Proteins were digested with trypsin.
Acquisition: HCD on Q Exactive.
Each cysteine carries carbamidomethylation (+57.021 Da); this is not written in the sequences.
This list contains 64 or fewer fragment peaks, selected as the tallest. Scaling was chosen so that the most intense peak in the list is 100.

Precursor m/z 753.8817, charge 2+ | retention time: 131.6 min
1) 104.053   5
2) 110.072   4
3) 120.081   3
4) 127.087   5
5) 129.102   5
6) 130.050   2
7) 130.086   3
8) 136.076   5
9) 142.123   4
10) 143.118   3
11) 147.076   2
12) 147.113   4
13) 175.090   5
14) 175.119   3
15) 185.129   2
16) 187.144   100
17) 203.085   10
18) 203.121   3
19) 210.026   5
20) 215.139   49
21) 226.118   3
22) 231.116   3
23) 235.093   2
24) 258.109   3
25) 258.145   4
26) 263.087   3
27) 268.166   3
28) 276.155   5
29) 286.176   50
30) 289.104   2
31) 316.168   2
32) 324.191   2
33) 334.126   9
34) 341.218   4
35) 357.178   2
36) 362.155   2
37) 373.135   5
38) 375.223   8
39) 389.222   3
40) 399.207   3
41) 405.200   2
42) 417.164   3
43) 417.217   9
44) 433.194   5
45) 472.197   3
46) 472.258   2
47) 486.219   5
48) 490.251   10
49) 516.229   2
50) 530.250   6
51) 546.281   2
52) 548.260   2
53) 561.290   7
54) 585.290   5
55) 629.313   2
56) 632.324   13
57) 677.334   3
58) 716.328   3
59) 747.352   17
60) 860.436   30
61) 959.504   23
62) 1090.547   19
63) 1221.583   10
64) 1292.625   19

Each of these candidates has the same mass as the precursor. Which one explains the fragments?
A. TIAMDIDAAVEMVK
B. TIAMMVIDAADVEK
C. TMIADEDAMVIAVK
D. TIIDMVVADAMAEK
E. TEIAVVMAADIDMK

Chosen: B (TIAMMVIDAADVEK). Totals of matched b and y ions: 7 for A, 16 for B, 3 for C, 4 for D and 1 for E.

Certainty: 99%
Annotation: 147.113 y1, 276.155 y2, 375.223 y3, 490.251 y4, 561.290 y5, 632.324 y6, 747.352 y7, 860.436 y8, 959.504 y9, 1090.547 y10, 1221.583 y11, 1292.625 y12, 215.139 b2, 286.176 b3, 417.217 b4, 548.260 b5, 129.102 y1-H2O, 130.086 y1-NH3, 258.145 y2-H2O, 268.166 b3-H2O, 399.207 b4-H2O, 530.250 b5-H2O, 629.313 b6-H2O, 187.144 a2, 389.222 a4, 175.090 AM-CO internal, 185.129 IA internal, 203.085 AM internal, 203.121 MV-CO internal, 231.116 MV internal, 235.093 MM-CO internal, 258.109 DAA internal, 263.087 MM internal, 316.168 IAM internal, 334.126 AMM internal, 357.178 AADV internal, 362.155 MMV internal, 373.135 DAAD internal, 433.194 AMMV internal, 104.053 imm. M